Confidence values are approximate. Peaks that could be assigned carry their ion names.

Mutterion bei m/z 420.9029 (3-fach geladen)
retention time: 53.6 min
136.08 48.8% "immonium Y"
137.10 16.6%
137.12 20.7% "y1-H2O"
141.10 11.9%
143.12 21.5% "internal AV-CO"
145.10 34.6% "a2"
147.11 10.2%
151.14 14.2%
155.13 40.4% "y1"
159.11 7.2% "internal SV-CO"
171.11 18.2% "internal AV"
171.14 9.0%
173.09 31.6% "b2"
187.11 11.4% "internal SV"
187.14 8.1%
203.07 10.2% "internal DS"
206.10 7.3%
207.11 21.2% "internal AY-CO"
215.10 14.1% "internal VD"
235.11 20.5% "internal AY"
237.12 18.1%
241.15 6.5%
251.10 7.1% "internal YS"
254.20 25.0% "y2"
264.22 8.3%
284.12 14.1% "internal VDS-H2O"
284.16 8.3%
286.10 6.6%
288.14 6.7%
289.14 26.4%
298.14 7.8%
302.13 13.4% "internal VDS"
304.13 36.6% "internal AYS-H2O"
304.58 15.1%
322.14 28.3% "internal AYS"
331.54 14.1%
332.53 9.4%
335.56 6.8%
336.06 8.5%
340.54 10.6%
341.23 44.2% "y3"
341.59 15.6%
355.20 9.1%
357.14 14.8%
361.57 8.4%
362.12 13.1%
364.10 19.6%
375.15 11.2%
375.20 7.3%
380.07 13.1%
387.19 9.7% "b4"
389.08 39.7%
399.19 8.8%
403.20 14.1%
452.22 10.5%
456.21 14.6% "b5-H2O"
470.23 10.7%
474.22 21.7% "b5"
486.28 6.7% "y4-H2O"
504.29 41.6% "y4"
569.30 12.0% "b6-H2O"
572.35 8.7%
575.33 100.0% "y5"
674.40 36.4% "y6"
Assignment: TAVDSLVAYSVK(+8)
Match confidence: confident, 99%
PTMs: a heavy SILAC label on K12 | Elemental formula: C50[13C]6H93N11[15N]2O19 | Theoretical neutral mass: 1259.6853 Da | Mass error: +1.3 ppm | Explained intensity: 62% | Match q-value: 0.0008 | From protein: Cytoskeleton-associated protein 4 (CKAP4, Q07065) | Protein's organism: Homo sapiens | Measured neutral mass: 1259.687 Da | Stretches of unproven order: T1-A2, V3-D4

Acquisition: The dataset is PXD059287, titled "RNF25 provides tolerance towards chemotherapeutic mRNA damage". Source organism: Homo sapiens. The study asks how cells tolerate RNA damage caused by the chemotherapeutic nucleoside analogue azacytidine, and identifies RNF25 as a resistance factor and GCN1/GCN2 as mediators of the integrated stress response. Triple-SILAC-labelled HAP1 cells of different genotypes (control AAVS, RNF25, GCN1 or GCN2 knockout) were treated with cytidine or azacytidine for 4 hours. Labels were pooled, and ubiquitylome (diGly) and phosphoproteome enrichments were analysed. Sample conditions: strain: HAP1; material: cells; dose: 5 µM; time: 4 hours; extract: diGly (ubiquitin remnant) peptide enrichment. For digestion, trypsin was used. Acquired on Q Exactive Plus with HCD.